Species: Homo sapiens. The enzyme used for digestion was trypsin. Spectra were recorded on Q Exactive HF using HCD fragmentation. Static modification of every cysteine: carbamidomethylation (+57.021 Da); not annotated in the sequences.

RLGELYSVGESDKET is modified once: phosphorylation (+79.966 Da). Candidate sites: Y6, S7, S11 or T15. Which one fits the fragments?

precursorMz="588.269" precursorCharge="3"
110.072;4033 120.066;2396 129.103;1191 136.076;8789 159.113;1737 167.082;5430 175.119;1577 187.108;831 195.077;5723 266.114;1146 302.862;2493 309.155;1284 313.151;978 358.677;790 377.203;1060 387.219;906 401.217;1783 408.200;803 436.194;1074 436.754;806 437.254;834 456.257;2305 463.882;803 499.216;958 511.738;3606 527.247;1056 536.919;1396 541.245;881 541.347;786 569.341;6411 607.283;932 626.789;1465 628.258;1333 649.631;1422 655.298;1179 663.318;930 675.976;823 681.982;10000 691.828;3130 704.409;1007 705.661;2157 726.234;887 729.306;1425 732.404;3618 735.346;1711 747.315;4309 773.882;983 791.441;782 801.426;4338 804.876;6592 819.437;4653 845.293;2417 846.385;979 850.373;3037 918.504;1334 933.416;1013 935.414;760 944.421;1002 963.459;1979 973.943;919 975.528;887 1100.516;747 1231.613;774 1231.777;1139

With the modification on S11 there is a fit to b7+ at 819.437, y7+ at 845.293 and b8+ at 918.504; with it on S7 there is not. Ion evidence (y1+ at 120.066 and y3+ at 377.203) fits S11, not T15. The assignment to S11 agrees with b6+ at 732.404, b7+ at 819.437 and y7+ at 845.293, while the assignment to Y6 does not. The modified residue is S11: RLGELYSVGES[Phospho]DKET.

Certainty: 0.98
Peaks accounted for: immonium Y = 136.076 | b5+ = 569.341 | b7+ = 819.437 | b7-H2O+ = 801.426 | b6+ = 732.404 | y7+ = 845.293 | y1+ = 120.066 | b4+ = 456.257 | b7-H2O++ = 401.217 | b8+ = 918.504 | y3+ = 377.203 | y9-H3PO4+ = 933.416 | a6+ = 704.409 | y8-H3PO4+ = 846.385 | b9+ = 975.528 | a5+ = 541.347 | a7+ = 791.441